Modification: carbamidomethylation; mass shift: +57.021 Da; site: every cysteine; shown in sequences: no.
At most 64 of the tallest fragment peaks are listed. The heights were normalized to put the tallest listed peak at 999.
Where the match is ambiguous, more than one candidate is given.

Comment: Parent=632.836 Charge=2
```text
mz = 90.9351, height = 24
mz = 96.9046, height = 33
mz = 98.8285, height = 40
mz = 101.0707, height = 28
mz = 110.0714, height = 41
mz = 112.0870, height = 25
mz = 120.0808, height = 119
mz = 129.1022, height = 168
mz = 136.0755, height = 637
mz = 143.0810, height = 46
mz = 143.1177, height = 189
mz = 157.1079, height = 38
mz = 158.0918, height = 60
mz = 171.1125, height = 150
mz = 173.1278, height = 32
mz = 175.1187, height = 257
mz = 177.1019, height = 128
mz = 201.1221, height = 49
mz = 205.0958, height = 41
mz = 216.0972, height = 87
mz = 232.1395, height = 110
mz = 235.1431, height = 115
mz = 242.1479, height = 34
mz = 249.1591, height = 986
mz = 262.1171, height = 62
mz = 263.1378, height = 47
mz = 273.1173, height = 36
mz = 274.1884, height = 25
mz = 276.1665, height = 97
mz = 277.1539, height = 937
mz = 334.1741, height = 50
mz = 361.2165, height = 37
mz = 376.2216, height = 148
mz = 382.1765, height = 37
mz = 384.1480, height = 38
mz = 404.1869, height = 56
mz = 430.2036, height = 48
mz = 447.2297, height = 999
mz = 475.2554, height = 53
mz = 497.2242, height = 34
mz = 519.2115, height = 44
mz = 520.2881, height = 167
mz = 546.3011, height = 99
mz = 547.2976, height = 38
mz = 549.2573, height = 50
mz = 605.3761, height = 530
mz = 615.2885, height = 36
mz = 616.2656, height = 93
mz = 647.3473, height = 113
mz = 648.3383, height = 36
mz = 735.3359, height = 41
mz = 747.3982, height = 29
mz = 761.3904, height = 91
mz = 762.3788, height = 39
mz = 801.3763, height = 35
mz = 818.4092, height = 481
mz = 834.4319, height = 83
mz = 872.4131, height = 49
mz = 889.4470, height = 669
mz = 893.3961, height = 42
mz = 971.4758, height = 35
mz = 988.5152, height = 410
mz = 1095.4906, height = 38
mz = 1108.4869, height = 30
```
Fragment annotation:
- 249.1591: a2+
- 277.1539: b2+
- 889.4470: y9+
- 136.0755: imm(Y)
- 818.4092: y8+
- 988.5152: y10+
- 175.1187: y1+
- 143.1177: int(VA-CO)
- 171.1125: int(VA)
- 376.2216: b3+
- 235.1431: int(YV-CO)
- 647.3473: y6+
- 546.3011: y5+
- 761.3904: y7+
- 216.0972: int(NT)
- 158.0918: y1-NH3+
- 475.2554: y4+
- 334.1741: int(YVA)
- 872.4131: y9-NH3+
- 263.1378: int(YV)
- 157.1079: y1-H2O+
- 361.2165: y3+
- 273.1173: int(GNT)
- 971.4758: y10-NH3+
- 801.3763: y8-NH3+
- 112.0870: imm(R-NH3)
- 274.1884: y2+
Putative IDs:
1. LYVAGNTANSVR (prob. 0.99)
Modifications: none
Elemental formula: C54H89N17O18
Calculated mass: 1263.6571 Da
Measured neutral mass: 1263.657 Da
Residues the ladder does not order: L1-Y2

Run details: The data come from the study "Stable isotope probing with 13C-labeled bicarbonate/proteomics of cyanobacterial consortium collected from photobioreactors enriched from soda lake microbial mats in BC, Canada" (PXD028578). Sample conditions: organism: cyanobacterial consortium (Candidatus Phormidium alkaliphilum with heterotrophic bacteria); material: cell pellet; treatment: 13C-bicarbonate (2% 13C); setting: stirred photobioreactor, 16:8 h light:dark. Proteins were subjected to digestion with trypsin. Precursors were fragmented using HCD; instrument: Q Exactive.